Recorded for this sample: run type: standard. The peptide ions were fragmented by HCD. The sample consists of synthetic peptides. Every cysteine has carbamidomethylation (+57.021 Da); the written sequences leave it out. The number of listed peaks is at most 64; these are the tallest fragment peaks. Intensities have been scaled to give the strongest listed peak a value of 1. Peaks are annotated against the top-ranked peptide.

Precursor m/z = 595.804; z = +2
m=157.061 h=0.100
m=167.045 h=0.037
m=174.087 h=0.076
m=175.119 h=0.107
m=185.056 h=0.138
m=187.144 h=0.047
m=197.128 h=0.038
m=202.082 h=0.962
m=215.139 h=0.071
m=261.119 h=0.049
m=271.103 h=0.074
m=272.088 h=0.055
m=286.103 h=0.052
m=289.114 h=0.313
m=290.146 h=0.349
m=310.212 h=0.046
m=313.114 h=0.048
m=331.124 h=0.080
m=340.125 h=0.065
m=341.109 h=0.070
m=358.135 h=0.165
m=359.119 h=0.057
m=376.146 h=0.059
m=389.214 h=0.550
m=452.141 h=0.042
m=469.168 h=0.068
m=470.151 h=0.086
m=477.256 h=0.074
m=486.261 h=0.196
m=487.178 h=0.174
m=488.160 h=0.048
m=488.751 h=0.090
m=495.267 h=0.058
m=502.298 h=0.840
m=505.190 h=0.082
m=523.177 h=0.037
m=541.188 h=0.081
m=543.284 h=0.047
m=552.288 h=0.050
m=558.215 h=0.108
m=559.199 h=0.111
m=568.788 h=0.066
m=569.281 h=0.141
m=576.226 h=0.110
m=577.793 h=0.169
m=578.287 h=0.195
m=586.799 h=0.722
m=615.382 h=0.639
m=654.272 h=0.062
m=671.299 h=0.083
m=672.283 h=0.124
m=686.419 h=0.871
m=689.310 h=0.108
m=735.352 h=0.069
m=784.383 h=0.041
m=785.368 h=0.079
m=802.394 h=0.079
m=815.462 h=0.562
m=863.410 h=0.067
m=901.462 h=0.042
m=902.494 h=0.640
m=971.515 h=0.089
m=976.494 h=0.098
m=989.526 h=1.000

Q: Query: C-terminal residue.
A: Arginine, symbol R.

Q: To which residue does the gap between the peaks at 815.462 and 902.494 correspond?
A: The gap comes to 87.032. The residue that fits is serine (S), residue mass 87.032.

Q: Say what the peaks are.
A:
* 175.119 = y1
* 290.146 = y2
* 389.214 = y3
* 502.298 = y4
* 615.382 = y5
* 686.419 = y6
* 815.462 = y7
* 902.494 = y8
* 989.526 = y9
* 495.267 = y9²⁺
* 552.288 = y10²⁺
* 202.082 = b2
* 289.114 = b3
* 376.146 = b4
* 505.190 = b5
* 576.226 = b6
* 689.310 = b7
* 802.394 = b8
* 901.462 = b9
* 971.515 = y9-H2O
* 486.261 = y9-H2O²⁺
* 543.284 = y10-H2O²⁺
* 185.056 = b2-NH3
* 271.103 = b3-H2O
* 272.088 = b3-NH3
* 358.135 = b4-H2O
* 359.119 = b4-NH3
* 487.178 = b5-H2O
* 488.160 = b5-NH3
* 558.215 = b6-H2O
* 559.199 = b6-NH3
* 671.299 = b7-H2O
* 672.283 = b7-NH3
* 784.383 = b8-H2O
* 785.368 = b8-NH3
* 174.087 = a2
* 261.119 = a3
* 586.799 = p-H2O²⁺

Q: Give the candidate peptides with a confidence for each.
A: SNSSEALLVDR
Probability: 0.99
Close rivals: n/a

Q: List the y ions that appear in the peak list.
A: y1, y2, y3, y4, y5, y6, y7, y8, y9 and y10.